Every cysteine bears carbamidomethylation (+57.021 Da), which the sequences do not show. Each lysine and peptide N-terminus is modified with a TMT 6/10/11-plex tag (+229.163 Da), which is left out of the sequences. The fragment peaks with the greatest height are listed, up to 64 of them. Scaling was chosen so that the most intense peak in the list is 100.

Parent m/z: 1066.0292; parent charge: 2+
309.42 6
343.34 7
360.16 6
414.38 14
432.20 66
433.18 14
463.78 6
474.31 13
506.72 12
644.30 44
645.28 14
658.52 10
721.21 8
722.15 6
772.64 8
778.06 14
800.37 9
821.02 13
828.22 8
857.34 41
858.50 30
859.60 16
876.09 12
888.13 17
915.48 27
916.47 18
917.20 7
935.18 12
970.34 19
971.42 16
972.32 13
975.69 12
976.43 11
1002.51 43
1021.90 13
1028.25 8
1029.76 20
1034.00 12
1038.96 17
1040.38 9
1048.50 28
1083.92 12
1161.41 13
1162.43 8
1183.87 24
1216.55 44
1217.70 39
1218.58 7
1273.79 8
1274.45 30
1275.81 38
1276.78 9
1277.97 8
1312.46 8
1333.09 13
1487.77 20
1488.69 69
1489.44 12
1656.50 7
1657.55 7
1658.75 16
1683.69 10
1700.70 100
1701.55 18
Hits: {"SDPDGVDFVIPGNDDAIR": "85%", "other": "15%"}
PTMs: only the fixed ones | Chemical formula: C89[13C]4H144N23[15N]O33 | Calculated mass: 2130.0432 Da | Precursor error: +0.3 ppm | Bonds covered: 7 of 17 | Protein's organism: Escherichia coli | Measured neutral mass: 2130.044 Da | Residues the ladder does not order: S1-D2, P3-D4, G5-V6, F8-V9, P11-D14, D15-R18
Assignments:
474.31 y(4)
857.34 y(8)
970.34 y(9)
1216.55 y(11)
1487.77 y(14)
432.20 b(2)
644.30 b(4)
800.37 b(6)
915.48 b(7)
1161.41 b(9)
1274.45 b(10)
433.18 b(2) iso1
645.28 b(4) iso1
916.47 b(7) iso1
1162.43 b(9) iso1
1217.70 y(11) iso1

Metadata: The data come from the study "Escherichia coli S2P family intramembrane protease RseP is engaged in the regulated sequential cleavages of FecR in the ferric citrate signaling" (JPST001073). The sample originates from Escherichia coli. Experimental condition: strain: K-12 ΔrseA ΔrseP (KK377); material: cells; extract: membrane fraction; medium: L broth with 0.4% glucose, 1 mM IPTG, 1 mM cAMP; time: mid-log phase; method: TMT 6-plex, SPS-MS3, Orbitrap Fusion Lumos, CID ion trap MS2; tmt channels: RseP wild type and RseP(E23Q) mutant, 3 replicates each. Proteolytic enzyme: trypsin. Fragments were measured at unit resolution, so match them within 0.5 m/z.